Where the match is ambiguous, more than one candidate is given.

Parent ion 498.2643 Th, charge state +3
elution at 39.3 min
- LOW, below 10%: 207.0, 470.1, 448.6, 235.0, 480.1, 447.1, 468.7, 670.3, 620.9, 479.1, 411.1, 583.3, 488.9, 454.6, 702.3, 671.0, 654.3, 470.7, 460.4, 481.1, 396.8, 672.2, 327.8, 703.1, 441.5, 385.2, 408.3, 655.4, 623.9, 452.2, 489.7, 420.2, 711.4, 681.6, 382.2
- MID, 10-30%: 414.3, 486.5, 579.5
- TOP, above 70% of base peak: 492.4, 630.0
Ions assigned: 207.0 a2 | 235.0 b2 | 327.8 y6^2+ | 382.2 y3 | 447.1 b8-H2O^2+ or b8-NH3^2+ | 492.4 parent-H2O^3+ | 579.5 y10^2+ | 583.3 y5 | 630.0 y11^2+ | 654.3 y6
Proposed peptide: AYTFKVEASNLHL
Confidence: confident, 99%
Modifications: none | Calculated mass: 1491.7722 Da | Error: -0.7 ppm | Bonds covered: 5 of 12 | Precursor neutral mass: 1491.771 Da | Termini: one end was not made by the enzyme | Order not fixed by the main ion series: A1-Y2, F4-E7, S9-N10, L11-L13

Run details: Experimental condition: run type: standard; material: synthetic tryptic peptide pool. Mass spectrometer: Orbitrap Fusion ETD. Fragmentation method: CID. Low-resolution MS/MS; allow 0.5 m/z on fragment masses. Sample: chemically synthesised peptides.